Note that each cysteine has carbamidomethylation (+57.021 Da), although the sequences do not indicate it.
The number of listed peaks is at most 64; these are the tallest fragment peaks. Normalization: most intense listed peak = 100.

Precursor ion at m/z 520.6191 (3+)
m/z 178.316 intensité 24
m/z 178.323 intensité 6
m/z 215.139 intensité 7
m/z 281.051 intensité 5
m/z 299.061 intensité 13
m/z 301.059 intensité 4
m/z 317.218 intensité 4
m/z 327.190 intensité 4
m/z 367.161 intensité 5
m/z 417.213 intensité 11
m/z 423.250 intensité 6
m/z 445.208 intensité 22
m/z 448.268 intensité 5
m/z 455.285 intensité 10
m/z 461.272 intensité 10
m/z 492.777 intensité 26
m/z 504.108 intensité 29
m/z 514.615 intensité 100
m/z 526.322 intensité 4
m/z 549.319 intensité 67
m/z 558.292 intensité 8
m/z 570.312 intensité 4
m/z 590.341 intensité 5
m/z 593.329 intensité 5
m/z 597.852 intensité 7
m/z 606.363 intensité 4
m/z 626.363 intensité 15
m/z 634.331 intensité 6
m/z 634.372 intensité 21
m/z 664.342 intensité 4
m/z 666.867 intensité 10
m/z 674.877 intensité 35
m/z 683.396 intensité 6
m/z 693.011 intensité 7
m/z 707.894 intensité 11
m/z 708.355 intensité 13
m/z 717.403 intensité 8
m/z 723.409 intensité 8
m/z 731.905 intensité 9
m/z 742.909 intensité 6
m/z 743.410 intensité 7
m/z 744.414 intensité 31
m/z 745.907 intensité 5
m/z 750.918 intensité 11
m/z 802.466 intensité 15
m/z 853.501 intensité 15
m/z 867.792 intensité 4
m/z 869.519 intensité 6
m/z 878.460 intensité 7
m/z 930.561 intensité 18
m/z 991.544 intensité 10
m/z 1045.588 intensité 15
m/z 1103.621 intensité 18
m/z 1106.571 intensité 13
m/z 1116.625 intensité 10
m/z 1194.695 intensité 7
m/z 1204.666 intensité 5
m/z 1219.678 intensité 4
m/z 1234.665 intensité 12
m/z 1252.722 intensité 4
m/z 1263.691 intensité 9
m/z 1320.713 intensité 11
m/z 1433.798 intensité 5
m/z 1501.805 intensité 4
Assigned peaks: 514.615 = parent-H2O^3+; 549.319 = y10^2+; 744.414 = c13^2+; 492.777 = y9^2+; 445.208 = b4-H2O; 634.372 = y12^2+; 853.501 = z8; 626.363 = z12^2+; 1106.571 = c10; 708.355 = c6; 1234.665 = c11; 707.894 = z13^2+; 455.285 = z4; 991.544 = c9; 558.292 = b5-H2O; 1194.695 = z11; 878.460 = c8; 597.852 = z11^2+; 423.250 = y12^3+; 869.519 = y8; 683.396 = z6; 367.161 = c3; 593.329 = c5; 570.312 = z5; 1252.722 = z12+H; 327.190 = z3
Peptide: EYGLIDAVIDKRPA 99%
Mods: none; Molecular formula: C70H114N18O22; Precursor error: -0.0 ppm; Matched intensity: 54%; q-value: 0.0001

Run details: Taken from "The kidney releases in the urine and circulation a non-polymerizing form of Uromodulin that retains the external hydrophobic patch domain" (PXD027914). Sample conditions: organism: Homo sapiens; method: Orbitrap Fusion Lumos, trypsin digest, EThcD. The protease used was trypsin. Method used for fragmentation: EThcD.